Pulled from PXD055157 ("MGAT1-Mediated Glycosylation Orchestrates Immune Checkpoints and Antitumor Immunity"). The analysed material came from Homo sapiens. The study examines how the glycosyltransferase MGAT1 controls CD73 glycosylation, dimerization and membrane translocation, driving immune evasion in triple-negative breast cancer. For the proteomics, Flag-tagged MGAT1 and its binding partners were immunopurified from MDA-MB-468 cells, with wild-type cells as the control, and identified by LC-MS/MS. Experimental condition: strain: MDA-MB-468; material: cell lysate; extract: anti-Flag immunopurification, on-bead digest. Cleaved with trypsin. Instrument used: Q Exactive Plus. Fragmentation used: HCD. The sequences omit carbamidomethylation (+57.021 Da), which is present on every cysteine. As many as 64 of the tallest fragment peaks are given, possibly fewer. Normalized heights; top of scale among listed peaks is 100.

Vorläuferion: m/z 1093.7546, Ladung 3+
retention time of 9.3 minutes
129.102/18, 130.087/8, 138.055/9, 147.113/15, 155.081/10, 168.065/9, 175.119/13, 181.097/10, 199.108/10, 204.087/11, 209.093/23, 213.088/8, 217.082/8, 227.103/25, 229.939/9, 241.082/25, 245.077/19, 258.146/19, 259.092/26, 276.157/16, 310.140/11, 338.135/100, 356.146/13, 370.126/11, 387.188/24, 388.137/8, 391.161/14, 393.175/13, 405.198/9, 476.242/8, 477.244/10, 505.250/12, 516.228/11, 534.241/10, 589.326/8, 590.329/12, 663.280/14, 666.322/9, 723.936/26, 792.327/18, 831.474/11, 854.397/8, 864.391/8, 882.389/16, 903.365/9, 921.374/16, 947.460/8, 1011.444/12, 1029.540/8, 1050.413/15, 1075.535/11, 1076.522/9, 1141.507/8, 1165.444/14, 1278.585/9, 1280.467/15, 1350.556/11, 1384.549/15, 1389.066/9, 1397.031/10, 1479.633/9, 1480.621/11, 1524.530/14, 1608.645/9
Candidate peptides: {"EPEMPGPREESEEEEDEDDEEEEEEEK": "99%"}
PTMs: none
Formula: C129H191N31O67S
Share of listed intensity explained: 63%
Backbone bonds with an ion: 14 of 26
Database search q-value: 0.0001
Taxon: Homo sapiens
Order not fixed by the main ion series: E1-P2, P5-E15, D16-E17
Peak identities: 147.113 y1, 276.157 y2, 405.198 y3, 534.241 y4, 663.280 y5, 792.327 y6, 921.374 y7, 1050.413 y8, 1165.444 y9, 1280.467 y10, 1524.530 y12, 1397.031 y23(2+), 227.103 b2, 356.146 b3, 129.102 y1-H2O, 130.087 y1-NH3, 258.146 y2-H2O, 387.188 y3-H2O, 516.228 y4-H2O, 903.365 y7-H2O, 209.093 b2-H2O, 338.135 b3-H2O, 1350.556 b12-H2O, 1608.645 b14-H2O, 199.108 a2, 155.081 int. PG, 217.082 int. ES, 241.082 int. EE-H2O, 245.077 int. ED, 259.092 int. EE, 370.126 int. EEE-H2O, 388.137 int. EEE, 666.322 int. PGPREE